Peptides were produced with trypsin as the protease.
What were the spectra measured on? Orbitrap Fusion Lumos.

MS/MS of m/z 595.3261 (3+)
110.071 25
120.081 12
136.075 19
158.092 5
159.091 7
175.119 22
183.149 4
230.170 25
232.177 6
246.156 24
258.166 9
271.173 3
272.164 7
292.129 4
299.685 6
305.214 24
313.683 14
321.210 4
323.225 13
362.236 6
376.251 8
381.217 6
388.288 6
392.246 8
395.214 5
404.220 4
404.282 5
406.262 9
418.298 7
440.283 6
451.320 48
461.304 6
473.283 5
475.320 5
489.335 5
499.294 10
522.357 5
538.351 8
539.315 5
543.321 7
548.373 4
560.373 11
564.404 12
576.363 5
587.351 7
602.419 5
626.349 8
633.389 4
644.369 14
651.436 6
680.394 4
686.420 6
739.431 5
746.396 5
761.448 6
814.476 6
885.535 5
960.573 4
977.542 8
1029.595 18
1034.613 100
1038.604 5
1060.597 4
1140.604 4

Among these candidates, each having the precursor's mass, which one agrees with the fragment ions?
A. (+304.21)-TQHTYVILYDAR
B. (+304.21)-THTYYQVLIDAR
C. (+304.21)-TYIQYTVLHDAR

Answer: B

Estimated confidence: 0.99
Assignments:
m/z 110.071: immonium H
m/z 136.075: immonium Y
m/z 158.092: y1-NH3
m/z 175.119: y1
m/z 246.156: y2
m/z 272.164: b2²⁺
m/z 305.214: intact tag
m/z 313.683: b3-H2O²⁺
m/z 395.214: b4-H2O²⁺
m/z 404.220: b4²⁺
m/z 406.262: b1
m/z 543.321: b2
m/z 587.351: y5
m/z 644.369: b3
m/z 686.420: y6
m/z 814.476: y7
m/z 977.542: y8
m/z 1140.604: y9
Likely co-fragmented peptide: (+304.21)-GTLGQVSGELSK(+304.21)/3 at m/z 595.35, with y1 451.320, y2 538.351, b3 576.363, b4 633.389, y3 651.436, b5 761.448